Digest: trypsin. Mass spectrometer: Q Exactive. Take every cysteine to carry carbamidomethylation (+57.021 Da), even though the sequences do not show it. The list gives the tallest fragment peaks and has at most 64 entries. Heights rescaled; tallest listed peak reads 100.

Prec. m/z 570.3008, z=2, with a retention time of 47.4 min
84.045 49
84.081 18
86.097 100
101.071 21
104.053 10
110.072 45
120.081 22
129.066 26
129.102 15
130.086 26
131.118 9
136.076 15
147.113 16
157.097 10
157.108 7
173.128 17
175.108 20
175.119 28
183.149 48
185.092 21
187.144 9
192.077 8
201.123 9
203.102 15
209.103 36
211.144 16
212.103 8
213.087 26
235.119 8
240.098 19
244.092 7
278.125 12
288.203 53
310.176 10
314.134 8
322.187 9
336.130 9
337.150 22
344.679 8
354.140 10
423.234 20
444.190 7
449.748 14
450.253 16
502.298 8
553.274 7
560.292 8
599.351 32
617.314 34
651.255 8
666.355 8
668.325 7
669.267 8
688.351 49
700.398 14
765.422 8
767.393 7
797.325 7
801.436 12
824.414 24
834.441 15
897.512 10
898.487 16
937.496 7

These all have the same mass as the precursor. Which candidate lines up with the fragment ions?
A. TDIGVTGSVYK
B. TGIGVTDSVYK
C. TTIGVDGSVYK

C

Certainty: 99%
Assignments:
84.081,Imm-K-17
86.097,Imm-L/I
129.102,y1-18
130.086,y1-17
136.076,Imm-Y
147.113,y1
175.108,a2
185.092,b2-18
203.102,b2
310.176,y2
668.325,y6
767.393,y7
824.414,y8
937.496,y9